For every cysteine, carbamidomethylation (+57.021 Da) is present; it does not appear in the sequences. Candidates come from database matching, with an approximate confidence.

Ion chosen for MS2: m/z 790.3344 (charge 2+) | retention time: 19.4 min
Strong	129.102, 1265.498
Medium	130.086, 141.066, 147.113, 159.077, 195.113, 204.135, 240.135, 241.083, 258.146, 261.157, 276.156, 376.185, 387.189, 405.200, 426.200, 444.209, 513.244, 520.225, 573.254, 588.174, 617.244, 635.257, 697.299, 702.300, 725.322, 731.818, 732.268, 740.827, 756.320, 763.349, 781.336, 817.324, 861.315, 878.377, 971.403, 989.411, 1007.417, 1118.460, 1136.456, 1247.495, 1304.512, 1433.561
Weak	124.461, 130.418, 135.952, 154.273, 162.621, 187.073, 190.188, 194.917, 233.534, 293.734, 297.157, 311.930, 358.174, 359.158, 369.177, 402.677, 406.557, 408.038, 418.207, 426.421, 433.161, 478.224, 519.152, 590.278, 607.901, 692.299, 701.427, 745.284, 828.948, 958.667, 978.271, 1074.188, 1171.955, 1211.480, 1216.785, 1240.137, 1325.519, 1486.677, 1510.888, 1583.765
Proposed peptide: GEKEEEDKDDEEK
How sure: 99%
Modifications: none | Chemical formula: C62H98N16O32 | Monoisotopic mass: 1578.6533 Da | Measured neutral mass: 1578.654 Da | Stretches of unproven order: G1-E2
Marked peaks: y(1)-H2O 129.102, y(10) 1265.498, y(9) 1136.456, b(4) 444.209, y(2)-H2O 258.146, y(1) 147.113, y(7) 878.377, y(8) 1007.417, y(2) 276.156, y(4) 520.225, y(6) 763.349, y(11)++ 697.299, y(5) 635.257, y(1)-NH3 130.086, a(2) 159.077, b(4)-H2O 426.200, y(10)-H2O 1247.495, y(3)-H2O 387.189, b(5) 573.254, y(3) 405.200, b(7) 817.324, b(6) 702.300, y(8)-H2O 989.411, y(5)-H2O 617.244, parent-H2O++ 781.336, y(9)-H2O 1118.460, b(12) 1433.561, b(11) 1304.512, b(3)-H2O 297.157, int. DKD 359.158, b(2) 187.073

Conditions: Organism of origin: Homo sapiens. Peptides were produced with trypsin as the protease. Note that fragmentation was by HCD.